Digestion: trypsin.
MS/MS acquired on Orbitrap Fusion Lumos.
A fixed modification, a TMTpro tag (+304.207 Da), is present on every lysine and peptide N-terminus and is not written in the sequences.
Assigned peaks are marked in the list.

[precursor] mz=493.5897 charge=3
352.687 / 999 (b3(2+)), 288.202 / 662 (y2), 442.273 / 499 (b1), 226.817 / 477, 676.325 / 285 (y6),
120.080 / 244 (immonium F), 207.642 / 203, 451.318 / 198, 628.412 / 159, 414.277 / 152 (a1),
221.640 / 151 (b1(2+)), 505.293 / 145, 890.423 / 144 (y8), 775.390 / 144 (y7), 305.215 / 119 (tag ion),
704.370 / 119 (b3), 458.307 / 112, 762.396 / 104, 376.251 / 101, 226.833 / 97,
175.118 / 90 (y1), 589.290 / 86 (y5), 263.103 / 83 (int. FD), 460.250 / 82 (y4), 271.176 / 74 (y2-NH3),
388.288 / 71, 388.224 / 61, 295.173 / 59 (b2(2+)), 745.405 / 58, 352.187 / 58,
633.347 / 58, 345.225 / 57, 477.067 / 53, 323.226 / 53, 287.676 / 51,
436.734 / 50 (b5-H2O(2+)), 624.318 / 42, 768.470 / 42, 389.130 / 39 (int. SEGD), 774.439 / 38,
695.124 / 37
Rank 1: HFDVSEGDIR - secure, 99%
Elemental formula: C58[13C]7H100N16[15N]2O21
Matched intensity: 64%
Bonds covered: 8 of 9
Residues the ladder does not order: G7-D8